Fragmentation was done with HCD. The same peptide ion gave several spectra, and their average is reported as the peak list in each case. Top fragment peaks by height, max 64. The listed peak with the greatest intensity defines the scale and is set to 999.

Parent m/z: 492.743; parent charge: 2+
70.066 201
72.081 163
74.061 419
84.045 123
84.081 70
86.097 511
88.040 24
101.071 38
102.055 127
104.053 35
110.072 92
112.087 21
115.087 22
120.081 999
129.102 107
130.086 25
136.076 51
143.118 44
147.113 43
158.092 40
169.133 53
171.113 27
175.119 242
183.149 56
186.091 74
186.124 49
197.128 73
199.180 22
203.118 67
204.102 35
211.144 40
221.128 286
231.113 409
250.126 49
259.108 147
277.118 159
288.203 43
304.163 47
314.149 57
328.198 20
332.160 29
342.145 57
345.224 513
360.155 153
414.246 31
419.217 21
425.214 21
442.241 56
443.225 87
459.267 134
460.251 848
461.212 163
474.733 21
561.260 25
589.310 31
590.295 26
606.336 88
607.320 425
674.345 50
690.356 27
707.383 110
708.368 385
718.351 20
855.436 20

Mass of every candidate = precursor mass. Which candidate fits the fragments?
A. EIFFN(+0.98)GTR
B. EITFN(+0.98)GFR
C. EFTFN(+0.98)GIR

Answer: C

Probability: 99%
Ion assignments: y1 at 175.119, y2 at 288.203, y3 at 345.224, y4 at 460.251, y5 at 607.320, y5++ at 304.163, y6 at 708.368, y7 at 855.436, b2 at 277.118, y1-NH3 at 158.092, y3-NH3 at 328.198, y4-H2O at 442.241, y4-NH3 at 443.225, y5-NH3 at 590.295, y6-H2O at 690.356, y7-H2O++ at 419.217, b2-H2O at 259.108, b3-H2O at 360.155, a1 at 102.055, GI-CO internal at 143.118, GI internal at 171.113, T immonium at 74.061, E-H2O immonium at 84.045, L/I immonium at 86.097, R-NH3 immonium at 112.087, F immonium at 120.081